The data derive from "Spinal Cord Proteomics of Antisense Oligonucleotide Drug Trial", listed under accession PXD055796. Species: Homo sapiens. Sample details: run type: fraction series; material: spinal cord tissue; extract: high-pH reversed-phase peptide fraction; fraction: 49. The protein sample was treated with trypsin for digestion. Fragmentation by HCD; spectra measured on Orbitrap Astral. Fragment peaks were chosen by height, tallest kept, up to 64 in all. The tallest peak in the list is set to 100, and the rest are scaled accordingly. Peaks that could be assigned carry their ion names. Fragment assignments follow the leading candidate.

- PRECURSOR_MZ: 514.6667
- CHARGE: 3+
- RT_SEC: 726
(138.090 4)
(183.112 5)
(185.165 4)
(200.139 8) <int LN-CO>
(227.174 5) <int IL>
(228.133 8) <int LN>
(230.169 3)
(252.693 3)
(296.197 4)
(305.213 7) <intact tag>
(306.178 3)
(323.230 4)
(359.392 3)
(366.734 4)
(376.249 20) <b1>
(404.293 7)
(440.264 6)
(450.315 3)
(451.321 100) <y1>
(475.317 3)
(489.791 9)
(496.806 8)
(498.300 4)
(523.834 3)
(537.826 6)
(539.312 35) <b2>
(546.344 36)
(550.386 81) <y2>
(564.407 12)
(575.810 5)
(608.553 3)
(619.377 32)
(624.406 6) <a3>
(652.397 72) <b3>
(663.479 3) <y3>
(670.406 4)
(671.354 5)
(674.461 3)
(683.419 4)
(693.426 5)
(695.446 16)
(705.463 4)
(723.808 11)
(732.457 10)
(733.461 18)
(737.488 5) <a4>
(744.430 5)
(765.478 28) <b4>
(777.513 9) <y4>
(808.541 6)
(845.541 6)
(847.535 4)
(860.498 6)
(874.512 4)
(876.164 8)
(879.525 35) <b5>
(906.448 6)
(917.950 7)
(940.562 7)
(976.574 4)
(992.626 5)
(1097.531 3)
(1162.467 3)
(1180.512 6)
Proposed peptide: [TMTpro]-AYILNLVK[TMTpro]
Conf.: 99%
Mods: a TMTpro tag on the N-terminus and a TMTpro tag on K8 | Elemental formula: C61[13C]14H126N12[15N]4O17 | Monoisotopic mass: 1540.9838 Da | Backbone bonds with an ion: 7 of 7 | Source protein: T-complex protein 1 subunit delta (CCT4, P50991) | Protein positions: 281-288 | Protein's organism: Homo sapiens